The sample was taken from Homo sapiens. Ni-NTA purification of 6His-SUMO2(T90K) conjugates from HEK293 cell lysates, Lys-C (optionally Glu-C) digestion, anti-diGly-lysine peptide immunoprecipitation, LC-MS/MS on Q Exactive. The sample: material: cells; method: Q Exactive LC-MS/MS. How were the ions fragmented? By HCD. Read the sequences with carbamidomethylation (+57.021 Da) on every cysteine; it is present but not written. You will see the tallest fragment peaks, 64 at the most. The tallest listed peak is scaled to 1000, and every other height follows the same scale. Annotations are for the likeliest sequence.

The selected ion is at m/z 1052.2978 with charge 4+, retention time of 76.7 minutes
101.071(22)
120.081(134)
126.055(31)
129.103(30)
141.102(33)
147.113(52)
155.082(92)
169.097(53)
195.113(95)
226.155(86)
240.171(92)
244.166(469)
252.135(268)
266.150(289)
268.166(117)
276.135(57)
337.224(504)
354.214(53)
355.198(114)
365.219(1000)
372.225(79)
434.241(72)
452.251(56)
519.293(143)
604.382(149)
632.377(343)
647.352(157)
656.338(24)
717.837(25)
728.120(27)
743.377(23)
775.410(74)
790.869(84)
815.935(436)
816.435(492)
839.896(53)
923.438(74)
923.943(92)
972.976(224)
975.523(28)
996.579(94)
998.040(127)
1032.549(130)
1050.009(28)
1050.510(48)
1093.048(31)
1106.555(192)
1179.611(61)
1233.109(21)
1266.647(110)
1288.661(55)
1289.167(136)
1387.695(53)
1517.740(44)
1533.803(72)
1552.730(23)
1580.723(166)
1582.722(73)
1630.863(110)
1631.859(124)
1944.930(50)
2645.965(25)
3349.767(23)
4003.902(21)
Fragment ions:
y1 +K	147.113
y2 +P	244.166
y3 +Q	372.225
y4 +F	519.293
y6 +GA	647.352
y7 +Q	775.410
y9 +SL	975.523
y10 +G	1032.549
y11 +F	1179.611
y12 +S	1266.647
y15 +PAV	1533.803
y16 +P	1630.863
y16(2+)	815.935
y20(2+)	998.040
b13	1580.723
b13(2+)	790.869
b16(2+) +PPA	923.438
b17 +V	1944.930
b17(2+)	972.976
b19(2+) +PG	1050.009
b20(2+) +L	1106.555
b24(2+)	1288.661
y1-H2O	129.103
y2-H2O	226.155
y3-H2O	354.214
y3-NH3	355.198
a13	1552.730
int PPG	252.135
int PPA	266.150
int PAV	268.166
int GAF	276.135
int PPAV	365.219
int PPAVS	452.251
Imm-Q	101.071
Imm-F	120.081
y16(2+)+i	816.435
b16(2+)+i	923.943
b19(2+)+i	1050.510
b24(2+)+i	1289.167
y16+i	1631.859
First choice: M[Oxidation]EGLFRHNPYTAFPPAVPGLPPGLPPAVSFGSLQGAFQPK
Estimated confidence: 90%
Could also be: none
PTMs: oxidation on M1 | Mass error: +1.4 ppm | Share of listed intensity explained: 75% | Bonds covered: 17 of 39 | Protein match: Probable fibrosin-1 (FBRS, Q9HAH7) | Protein's organism: Homo sapiens | Neutral mass: 4205.162 Da | Stretches of unproven order: M1-F13, P14-A16, P18-G19, P21-L24, P26-V28, S32-L33, G35-A36